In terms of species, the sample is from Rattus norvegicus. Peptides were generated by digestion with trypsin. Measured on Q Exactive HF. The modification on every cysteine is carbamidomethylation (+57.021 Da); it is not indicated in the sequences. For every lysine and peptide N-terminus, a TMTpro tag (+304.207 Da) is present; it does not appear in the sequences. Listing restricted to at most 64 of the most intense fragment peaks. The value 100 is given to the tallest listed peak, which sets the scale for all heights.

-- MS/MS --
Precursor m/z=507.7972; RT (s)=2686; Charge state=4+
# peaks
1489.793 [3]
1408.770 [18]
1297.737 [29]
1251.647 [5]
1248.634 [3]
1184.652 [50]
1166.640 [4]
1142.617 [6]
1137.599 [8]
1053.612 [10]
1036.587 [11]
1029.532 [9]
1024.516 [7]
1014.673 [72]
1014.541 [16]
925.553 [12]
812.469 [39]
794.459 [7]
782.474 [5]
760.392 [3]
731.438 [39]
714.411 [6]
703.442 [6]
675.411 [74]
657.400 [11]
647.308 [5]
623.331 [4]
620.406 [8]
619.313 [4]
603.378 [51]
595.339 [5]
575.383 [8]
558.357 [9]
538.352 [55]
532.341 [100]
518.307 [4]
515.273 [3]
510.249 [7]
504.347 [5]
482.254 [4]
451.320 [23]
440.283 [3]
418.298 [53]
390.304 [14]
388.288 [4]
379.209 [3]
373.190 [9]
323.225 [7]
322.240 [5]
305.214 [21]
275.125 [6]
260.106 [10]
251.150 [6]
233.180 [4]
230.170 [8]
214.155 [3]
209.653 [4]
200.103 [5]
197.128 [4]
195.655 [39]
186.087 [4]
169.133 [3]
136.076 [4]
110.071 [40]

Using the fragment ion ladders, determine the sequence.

Precursor m/z 507.7972, charge 4+, neutral mass 2027.160 Da.

Starting from water plus a proton (19.018), the y series reads from the C-terminus:
y1 451.320: +432.302 = K(+304.21)
y2 538.352: +87.032 = S
y3 675.411: +137.059 = H
y4 812.469: +137.058 = H
y5 925.553: +113.084 = L/I
y6 1053.612: +128.059 = Q
y7 1184.652: +131.040 = M
y8 1297.737: +113.085 = L/I
MH+ - last y ion: 730.43 = an open gap

From a start of one proton (1.007), the b ions read from the N-terminal end:
b1 418.298: +417.291 = L/I with the terminal +304.21
b2 532.341: +114.043 = N
b3 603.378: +71.037 = A
b4 731.438: +128.060 = Q

The peptide INAQIMQLHHSK is the match, with a theoretical mass of 2027.160 Da. The masses do not tell L from I, so that choice is not read from the ladders.

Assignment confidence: 99%
Peak identities: y1 = 451.320; y2 = 538.352; y3 = 675.411; y4 = 812.469; y5 = 925.553; y6 = 1053.612; y7 = 1184.652; y8 = 1297.737; b1 = 418.298; b2 = 532.341; b3 = 603.378; b4 = 731.438; y3-H2O = 657.400; y4-H2O = 794.459; y6-NH3 = 1036.587; y6-H2O++ = 518.307; y7-H2O = 1166.640; y9-NH3 = 1408.770; b4-NH3 = 714.411; a1 = 390.304; a2 = 504.347; a3 = 575.383; a4 = 703.442; int(NA) = 186.087; int(AQ) = 200.103; int(LH) = 251.150; int(MQ) = 260.106; int(HH) = 275.125; int(QIM) = 373.190; int(QLH) = 379.209; int(MQLH) = 510.249; imm H = 110.071; cleaved tag = 305.214